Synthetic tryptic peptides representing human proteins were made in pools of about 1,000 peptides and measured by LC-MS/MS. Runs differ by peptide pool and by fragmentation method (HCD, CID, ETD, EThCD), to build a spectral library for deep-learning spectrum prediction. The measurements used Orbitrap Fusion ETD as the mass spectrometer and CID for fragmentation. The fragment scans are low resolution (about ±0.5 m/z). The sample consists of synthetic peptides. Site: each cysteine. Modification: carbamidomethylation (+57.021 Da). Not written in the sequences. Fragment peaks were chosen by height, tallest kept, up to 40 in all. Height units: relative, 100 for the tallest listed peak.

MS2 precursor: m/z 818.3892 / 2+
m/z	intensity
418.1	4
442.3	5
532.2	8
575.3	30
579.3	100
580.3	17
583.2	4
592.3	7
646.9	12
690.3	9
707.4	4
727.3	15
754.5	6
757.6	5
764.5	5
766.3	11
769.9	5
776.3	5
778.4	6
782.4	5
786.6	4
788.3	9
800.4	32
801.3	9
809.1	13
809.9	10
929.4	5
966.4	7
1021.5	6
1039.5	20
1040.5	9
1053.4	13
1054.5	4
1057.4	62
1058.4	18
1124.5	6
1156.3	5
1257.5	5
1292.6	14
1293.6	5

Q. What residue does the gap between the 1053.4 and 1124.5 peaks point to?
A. A gap of 71.1 fits alanine (A), residue mass 71.0.

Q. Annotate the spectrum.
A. 579.3 y(5), 707.4 y(6), 778.4 y(7), 966.4 y(9), 1053.4 y(10), 1124.5 y(11), 1292.6 y(13), 646.9 y(13)(2+), 754.5 y(16)(2+), 583.2 b(8), 929.4 b(12), 1057.4 b(13), 1039.5 b(13)-H2O, 690.3 y(6)-NH3 or y(14)(2+), 809.1 parent-H2O(2+), 580.3 y(5)+i, 1054.5 y(10)+i, 1058.4 b(13)+i, 1293.6 y(13)+i

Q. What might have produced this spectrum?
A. AGGASPAASSTAQPPTQH
Estimated confidence: 0.99

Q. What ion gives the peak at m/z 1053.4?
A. The signal at m/z 1053.4 is annotated y(10): the last 10 residues (SSTAQPPTQH), charge 1+.

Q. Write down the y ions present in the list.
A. y5, y6, y7, y9, y10, y11, y13 and y16.

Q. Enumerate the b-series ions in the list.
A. b8, b12 and b13.